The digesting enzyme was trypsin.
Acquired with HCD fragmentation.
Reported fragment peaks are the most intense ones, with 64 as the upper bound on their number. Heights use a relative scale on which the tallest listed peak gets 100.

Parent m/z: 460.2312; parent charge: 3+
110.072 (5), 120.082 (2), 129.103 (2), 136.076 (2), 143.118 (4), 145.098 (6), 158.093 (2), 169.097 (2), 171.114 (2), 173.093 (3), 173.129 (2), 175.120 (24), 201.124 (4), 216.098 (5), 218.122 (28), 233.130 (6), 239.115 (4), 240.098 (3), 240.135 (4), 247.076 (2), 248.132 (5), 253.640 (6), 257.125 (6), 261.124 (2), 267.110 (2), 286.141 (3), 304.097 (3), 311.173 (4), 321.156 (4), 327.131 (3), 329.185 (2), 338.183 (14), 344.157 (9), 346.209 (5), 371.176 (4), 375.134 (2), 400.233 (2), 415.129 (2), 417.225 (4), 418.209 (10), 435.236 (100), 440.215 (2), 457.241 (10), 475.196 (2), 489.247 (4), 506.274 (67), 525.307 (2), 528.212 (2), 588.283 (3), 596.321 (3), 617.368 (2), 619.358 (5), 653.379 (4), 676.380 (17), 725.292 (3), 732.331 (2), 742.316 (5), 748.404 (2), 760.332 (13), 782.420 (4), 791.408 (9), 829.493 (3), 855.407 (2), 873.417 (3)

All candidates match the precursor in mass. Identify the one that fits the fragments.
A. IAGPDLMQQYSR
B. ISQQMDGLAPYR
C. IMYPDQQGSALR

B

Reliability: very high
Fragment ions: y1 175.120, y2 338.183, y3 435.236, y3++ 218.122, y4 506.274, y4++ 253.640, y5 619.358, y6 676.380, y7 791.408, b2 201.124, b3 329.185, b4 457.241, b5 588.283, b7 760.332, b8 873.417, y1-NH3 158.093, y2-NH3 321.156, y3-H2O 417.225, y3-NH3 418.209, y4-NH3 489.247, b3-H2O 311.173, b4-NH3 440.215, b7-H2O 742.316, b8-H2O 855.407, a2 173.129, int(GL-CO) 143.118, int(AP) 169.097, int(GL) 171.114, int(SQ) 216.098, int(PY-CO) 233.130, int(MD) 247.076, int(QQ) 257.125, int(PY) 261.124, int(DGL) 286.141, int(MDG) 304.097, int(SQQ) 344.157, int(QMD) 375.134, int(SQQM) 475.196, Imm-Y 136.076